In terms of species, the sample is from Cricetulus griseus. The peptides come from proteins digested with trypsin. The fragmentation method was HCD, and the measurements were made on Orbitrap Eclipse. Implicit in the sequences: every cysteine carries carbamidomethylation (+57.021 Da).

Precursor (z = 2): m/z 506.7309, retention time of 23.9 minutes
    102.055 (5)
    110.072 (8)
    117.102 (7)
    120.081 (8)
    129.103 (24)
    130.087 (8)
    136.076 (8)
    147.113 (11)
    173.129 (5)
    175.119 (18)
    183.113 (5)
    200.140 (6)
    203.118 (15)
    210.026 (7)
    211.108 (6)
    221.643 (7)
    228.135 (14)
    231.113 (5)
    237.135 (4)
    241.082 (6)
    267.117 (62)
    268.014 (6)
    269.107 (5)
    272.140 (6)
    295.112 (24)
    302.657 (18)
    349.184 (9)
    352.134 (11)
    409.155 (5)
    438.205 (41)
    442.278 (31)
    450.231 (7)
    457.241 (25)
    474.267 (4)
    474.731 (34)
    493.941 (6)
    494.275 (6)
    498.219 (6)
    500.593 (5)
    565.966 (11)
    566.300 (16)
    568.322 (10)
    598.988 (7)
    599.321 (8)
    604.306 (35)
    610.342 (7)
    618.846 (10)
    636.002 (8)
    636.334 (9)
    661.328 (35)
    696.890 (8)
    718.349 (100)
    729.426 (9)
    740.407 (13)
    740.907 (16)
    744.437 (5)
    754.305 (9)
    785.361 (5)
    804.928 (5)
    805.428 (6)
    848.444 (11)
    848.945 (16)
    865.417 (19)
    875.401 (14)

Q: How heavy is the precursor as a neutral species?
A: It comes to 1011.447 Da, via (m/z − 1.00728) × 2.

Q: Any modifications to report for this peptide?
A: Yes. To be listed: oxidation on M1.

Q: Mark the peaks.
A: [(175.119, "y1 +R"), (349.184, "y3 +SS"), (450.231, "y4 +T"), (604.306, "y6 +PG"), (302.657, "y6²⁺"), (661.328, "y7 +G"), (718.349, "y8 +G"), (865.417, "y9 +F"), (295.112, "b2 +M[Oxidation]F"), (352.134, "b3 +G"), (409.155, "b4 +G"), (231.113, "b2-CH4SO"), (267.117, "a2"), (474.731, "precursor-CH4SO²⁺"), (498.219, "precursor-NH3²⁺"), (120.081, "Imm-F")]

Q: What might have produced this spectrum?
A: M[Oxidation]FGGPGTSSR, probability 99%